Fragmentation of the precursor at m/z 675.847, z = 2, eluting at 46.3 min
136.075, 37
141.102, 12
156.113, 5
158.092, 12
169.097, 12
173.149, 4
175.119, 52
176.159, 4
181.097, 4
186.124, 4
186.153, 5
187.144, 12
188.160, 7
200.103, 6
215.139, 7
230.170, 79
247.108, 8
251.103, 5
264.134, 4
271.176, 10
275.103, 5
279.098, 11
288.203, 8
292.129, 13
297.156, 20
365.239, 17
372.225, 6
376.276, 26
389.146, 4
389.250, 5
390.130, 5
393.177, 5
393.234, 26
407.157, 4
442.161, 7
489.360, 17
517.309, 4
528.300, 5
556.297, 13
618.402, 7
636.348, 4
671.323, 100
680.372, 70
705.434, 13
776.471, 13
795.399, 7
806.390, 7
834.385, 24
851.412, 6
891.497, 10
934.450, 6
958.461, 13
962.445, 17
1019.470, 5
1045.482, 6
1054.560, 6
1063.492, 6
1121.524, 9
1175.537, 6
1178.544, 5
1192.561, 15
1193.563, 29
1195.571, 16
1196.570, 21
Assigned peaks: y1 +R (175.119), y2 +L (288.203), y3 +T (389.250), y4 +Q (517.309), y5 +Y (680.372), y6 +D (795.399), y7 +Y (958.461), b1 +(tmt)-Y (393.234), b2 +Y (556.297), b3 +D (671.323), b4 +Y (834.385), b5 +Q (962.445), b6 +T (1063.492), y1-NH3 (158.092), y2-NH3 (271.176), y3-NH3 (372.225), b6-H2O (1045.482), a1 (365.239), a2 (528.300), a4 (806.390), a5 (934.450), TL-CO internal (187.144), TL internal (215.139), YD-CO internal (251.103), YQ-CO internal (264.134), YD internal (279.098), YQ internal (292.129), YQT internal (393.177), DYQ internal (407.157), YDY internal (442.161), Imm-Y (136.075), tag ion (230.170)
Peptide: (tmt)-YYDYQTLR [almost certain]
Molecular formula: C60[13C]4H92N13[15N]O18
Theoretical neutral mass: 1349.6819 Da
Matched intensity: 66%
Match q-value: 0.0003
Organism: Mus musculus
Neutral mass: 1349.679 Da

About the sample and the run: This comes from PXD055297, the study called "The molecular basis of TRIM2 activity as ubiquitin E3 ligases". Species listed for the study: Homo sapiens and Mus musculus. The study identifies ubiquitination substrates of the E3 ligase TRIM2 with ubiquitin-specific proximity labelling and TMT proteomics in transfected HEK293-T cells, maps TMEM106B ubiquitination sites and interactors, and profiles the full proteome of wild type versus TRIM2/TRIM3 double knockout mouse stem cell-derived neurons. Sample details: method: TMT isobaric labelling, high pH reversed-phase fractionation, nanoLC-MS/MS DDA; fraction: fraction 10. Cleavage enzyme: trypsin. These are HCD spectra.